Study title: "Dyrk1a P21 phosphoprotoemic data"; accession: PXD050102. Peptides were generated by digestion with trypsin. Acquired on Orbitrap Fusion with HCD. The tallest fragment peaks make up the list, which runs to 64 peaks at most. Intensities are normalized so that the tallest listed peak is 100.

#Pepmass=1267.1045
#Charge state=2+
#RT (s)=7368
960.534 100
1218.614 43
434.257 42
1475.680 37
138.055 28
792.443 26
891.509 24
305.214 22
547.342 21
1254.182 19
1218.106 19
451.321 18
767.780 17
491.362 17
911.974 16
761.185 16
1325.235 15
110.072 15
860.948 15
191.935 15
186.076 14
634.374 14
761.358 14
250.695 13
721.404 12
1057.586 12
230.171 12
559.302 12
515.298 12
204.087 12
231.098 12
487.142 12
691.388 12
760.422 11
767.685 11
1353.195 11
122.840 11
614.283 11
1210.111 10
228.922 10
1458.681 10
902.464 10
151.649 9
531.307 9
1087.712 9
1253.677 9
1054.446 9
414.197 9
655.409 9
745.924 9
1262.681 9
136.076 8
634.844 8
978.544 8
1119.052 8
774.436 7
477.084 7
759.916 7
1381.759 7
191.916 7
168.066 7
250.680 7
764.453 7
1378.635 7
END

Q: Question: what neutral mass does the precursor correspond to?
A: Taking the proton mass 1.00728 off the m/z and then multiplying by 2 gives 2532.194 Da.

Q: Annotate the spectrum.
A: y5 at 614.283, y9 at 1054.446, y12 +PNL at 1378.635, y13 +P at 1475.680, b1 +(tmtpro)-E at 434.257, b2 +L at 547.342, b3 +S at 634.374, b4 +S at 721.404, b5 +A at 792.443, b6 +V at 891.509, b5-H2O at 774.436, b7-H3PO4 at 960.534, b8-H3PO4 at 1057.586, b11-H3PO4 at 1381.759, b12-H3PO4²⁺ at 759.916, b14-H3PO4²⁺ at 860.948, a5 at 764.453, p-H3PO4²⁺ at 1218.106, internal PPNLH at 559.302, immonium H at 110.072, immonium Y at 136.076, tag ion at 305.214, b12-H3PO4²⁺+i at 760.422, p-H3PO4²⁺+i at 1218.614

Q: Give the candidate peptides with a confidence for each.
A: (tmtpro)-ELSSAVS(ph)PPNLHSDTPTFSY, probability 0.99

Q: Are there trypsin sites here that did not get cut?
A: None were missed.

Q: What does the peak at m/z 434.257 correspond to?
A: That peak, m/z 434.257, is b1: the first residue (E), charge 1+.